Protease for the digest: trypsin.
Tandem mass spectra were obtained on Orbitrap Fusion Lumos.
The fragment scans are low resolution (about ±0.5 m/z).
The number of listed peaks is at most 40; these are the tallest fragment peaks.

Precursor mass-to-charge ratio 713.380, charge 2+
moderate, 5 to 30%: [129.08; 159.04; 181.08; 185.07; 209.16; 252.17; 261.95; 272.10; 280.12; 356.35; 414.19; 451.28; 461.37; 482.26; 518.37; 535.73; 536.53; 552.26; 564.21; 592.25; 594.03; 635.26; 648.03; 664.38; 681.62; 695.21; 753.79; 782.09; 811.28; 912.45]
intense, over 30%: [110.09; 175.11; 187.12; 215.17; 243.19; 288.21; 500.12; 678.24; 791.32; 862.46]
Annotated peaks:
y1: 175.11
y4: 518.37
y5: 678.24
y6: 791.32
y7: 862.46
y8^2+: 500.12
y9^2+: 535.73
y10^2+: 592.25
b2: 243.19
b3: 356.35
b5: 564.21
b6: 635.26
a2: 215.17
imm. H: 110.09
Candidates:
  IEIAHALC[+57.0215]LTER (confident)
Monoisotopic mass: 1424.7446 Da | Matched intensity: 56% | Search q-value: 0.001